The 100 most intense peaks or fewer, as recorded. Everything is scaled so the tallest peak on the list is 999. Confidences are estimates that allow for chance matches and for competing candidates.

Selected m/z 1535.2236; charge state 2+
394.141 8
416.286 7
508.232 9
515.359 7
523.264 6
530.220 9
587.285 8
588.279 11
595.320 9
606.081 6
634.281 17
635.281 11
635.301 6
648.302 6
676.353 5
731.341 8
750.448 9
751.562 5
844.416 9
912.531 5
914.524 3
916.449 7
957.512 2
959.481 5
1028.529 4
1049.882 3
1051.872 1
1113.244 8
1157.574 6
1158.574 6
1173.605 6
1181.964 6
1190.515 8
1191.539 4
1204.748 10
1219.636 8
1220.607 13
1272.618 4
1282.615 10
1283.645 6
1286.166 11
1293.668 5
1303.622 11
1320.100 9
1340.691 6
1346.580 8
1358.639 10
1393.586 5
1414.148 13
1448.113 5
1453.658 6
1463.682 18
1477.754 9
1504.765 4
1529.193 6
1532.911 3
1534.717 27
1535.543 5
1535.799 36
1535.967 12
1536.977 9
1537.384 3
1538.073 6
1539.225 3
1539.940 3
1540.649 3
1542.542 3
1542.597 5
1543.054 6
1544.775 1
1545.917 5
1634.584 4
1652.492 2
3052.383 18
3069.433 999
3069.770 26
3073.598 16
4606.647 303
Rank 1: NYDLQPIIAEDYGTSSETC[Carbamidomethyl]YYAVAVVK - 60%
Observed mass: 3068.433 Da
Peak identities:
416.286 → y4+
515.359 → y5+
634.281 → b5+
635.281 → b5+ iso1
731.341 → b6+
844.416 → b7+
912.531 → y8+
957.512 → b8+
1028.529 → b9+
1157.574 → b10+
1158.574 → b10+ iso1
1173.605 → y10+
1272.618 → b11+
1282.615 → y23++
3069.433 → precursor+

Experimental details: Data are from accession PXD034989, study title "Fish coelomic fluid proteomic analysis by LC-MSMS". Protein cleavage by trypsin. The experiment used timsTOF Pro as its mass spectrometer.